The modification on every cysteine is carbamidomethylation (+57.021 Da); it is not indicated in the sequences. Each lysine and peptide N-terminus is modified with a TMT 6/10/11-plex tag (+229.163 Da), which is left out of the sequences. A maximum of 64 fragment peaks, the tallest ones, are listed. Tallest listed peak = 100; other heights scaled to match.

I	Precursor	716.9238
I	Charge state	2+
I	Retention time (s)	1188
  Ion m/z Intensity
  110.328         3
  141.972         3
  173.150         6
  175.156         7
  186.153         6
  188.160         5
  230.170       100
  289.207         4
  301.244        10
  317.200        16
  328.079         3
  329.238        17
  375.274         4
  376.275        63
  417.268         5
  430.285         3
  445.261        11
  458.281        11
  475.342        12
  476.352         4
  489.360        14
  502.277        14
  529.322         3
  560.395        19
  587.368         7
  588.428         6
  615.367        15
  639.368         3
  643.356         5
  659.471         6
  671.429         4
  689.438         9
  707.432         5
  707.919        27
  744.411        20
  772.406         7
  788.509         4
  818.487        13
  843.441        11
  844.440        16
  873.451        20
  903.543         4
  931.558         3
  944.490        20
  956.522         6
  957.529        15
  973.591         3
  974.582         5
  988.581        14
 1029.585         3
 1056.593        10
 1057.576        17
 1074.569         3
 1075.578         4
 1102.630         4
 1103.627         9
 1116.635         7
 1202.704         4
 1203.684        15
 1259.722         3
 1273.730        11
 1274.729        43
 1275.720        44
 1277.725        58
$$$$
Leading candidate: SQGIEEALK [0.99]
Molecular formula: C57[13C]8H111N13[15N]2O20; Theoretical neutral mass: 1431.8339 Da; Matched intensity: 51%; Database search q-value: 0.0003
Ions assigned: y1 376.275, y2 489.360, y3 560.395, y4 689.438, y5 818.487, y6 931.558, y7 988.581, y8 1116.635, b1 317.200, b2 445.261, b3 502.277, b4 615.367, b5 744.411, b6 873.451, b7 944.490, b8 1057.576, y4-H2O 671.429, a1 289.207, a2 417.268, a4 587.368, precursor-H2O++ 707.919, tag ion 230.170
Probable co-eluting peptide: VEANEALVK/2 at m/z 715.93, with b2 458.281, y2 475.342, y3 588.428, b4 643.356, b5 772.406, y5 788.509, b6 843.441, b7 956.522, y7 973.591, y8 1102.630

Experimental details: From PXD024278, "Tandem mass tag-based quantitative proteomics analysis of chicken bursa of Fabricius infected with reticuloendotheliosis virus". Species sampled: Gallus gallus. Recorded for this sample: strain: specific-pathogen-free chicken; material: bursa of Fabricius; fraction: 8. For digestion, trypsin was used. The measurements used Q Exactive Plus as the mass spectrometer and HCD for fragmentation.